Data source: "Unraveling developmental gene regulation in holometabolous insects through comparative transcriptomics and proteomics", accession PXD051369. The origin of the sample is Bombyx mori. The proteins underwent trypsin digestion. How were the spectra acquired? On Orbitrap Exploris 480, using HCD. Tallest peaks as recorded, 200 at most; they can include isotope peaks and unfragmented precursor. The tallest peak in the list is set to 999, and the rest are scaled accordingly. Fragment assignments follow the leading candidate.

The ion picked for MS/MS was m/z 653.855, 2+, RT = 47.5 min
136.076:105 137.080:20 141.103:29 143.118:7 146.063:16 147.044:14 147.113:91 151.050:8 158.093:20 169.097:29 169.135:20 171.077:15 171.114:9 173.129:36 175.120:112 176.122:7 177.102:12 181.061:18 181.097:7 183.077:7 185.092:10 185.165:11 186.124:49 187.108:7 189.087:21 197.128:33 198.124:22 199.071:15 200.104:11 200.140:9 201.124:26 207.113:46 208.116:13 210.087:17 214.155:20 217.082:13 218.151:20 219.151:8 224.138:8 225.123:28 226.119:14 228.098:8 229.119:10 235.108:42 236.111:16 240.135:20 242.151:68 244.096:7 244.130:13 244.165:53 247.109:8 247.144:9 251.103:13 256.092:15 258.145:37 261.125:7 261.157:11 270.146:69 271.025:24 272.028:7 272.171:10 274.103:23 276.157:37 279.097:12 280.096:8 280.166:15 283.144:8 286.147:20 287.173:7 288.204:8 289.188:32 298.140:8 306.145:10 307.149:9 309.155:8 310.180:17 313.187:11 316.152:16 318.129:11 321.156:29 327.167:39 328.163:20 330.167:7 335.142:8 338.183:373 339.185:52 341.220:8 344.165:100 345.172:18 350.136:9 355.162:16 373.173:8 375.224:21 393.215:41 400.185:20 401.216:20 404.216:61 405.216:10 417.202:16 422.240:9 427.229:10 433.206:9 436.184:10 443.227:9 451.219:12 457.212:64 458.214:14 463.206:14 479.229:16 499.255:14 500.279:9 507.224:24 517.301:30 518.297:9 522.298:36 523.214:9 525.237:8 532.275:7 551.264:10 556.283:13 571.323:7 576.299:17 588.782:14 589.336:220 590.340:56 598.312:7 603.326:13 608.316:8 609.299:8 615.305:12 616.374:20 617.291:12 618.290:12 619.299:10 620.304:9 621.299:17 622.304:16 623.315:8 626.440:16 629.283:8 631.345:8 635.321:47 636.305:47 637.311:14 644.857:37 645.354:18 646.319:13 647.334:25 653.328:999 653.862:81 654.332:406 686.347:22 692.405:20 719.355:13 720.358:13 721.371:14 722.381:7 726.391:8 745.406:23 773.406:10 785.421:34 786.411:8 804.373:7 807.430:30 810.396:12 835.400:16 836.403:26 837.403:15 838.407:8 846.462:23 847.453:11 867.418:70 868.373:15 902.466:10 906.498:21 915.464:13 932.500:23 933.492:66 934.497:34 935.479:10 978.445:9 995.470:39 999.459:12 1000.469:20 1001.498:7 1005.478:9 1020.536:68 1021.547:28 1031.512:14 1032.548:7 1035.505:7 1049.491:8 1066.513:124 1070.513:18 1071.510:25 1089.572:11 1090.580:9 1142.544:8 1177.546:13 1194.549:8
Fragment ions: 147.113 = y1, 276.157 = y2, 375.224 = y3, 522.298 = y4, 692.405 = y6, 807.430 = y7, 404.216 = y7++, 906.498 = y8, 1020.536 = y9, 603.326 = y10++, 287.173 = b2, 401.216 = b3, 500.279 = b4, 615.305 = b5, 686.347 = b6, 785.421 = b7, 393.215 = b7++, 932.500 = b8, 258.145 = y2-H2O, 338.183 = y6-NH3++, 270.146 = b2-NH3, 915.464 = b8-NH3, 644.857 = precursor-H2O++, 400.185 = internal NVDA, 645.354 = precursor-H2O++ M+1, 1021.547 = y9 M+1
Best match: TK[+57.0215]NVDAVFVEK [more likely than not, 70%]; or none of these [less likely, 30%]